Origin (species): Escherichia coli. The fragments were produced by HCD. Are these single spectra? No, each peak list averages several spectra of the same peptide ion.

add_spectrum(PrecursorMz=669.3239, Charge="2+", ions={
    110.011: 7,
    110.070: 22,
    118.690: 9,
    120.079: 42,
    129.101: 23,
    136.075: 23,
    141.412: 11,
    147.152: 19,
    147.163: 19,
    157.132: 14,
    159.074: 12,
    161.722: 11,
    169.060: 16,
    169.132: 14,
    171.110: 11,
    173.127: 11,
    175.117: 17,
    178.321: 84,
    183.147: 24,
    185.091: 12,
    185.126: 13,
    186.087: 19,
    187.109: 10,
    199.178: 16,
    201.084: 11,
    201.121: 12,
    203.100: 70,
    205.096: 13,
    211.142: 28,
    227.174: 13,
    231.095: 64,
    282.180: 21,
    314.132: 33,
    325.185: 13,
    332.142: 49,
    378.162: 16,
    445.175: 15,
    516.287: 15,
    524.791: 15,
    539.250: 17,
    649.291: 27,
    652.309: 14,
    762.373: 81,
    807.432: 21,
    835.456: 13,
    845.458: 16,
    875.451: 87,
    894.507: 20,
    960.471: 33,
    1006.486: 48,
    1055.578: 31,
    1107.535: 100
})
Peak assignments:
378.162	y(3) +PFD
649.291	y(5) +RD
762.373	y(6) +L
875.451	y(7) +I
1006.486	y(8) +M
1107.535	y(9) +T
231.095	b(2) +TE
332.142	b(3) +T
845.458	b(7)
960.471	b(8) +D
314.132	b(3)-H2O
445.175	b(4)-H2O
203.100	a(2)
199.178	IL-CO internal
227.174	IL internal
120.079	imm F
Putative peptide: TETMILRDPFD, secure, 99%
Calculated monoisotopic mass: 1336.6333 Da | Share of listed intensity explained: 52% | Backbone bonds with an ion: 7 of 10 | Protein's organism: Escherichia coli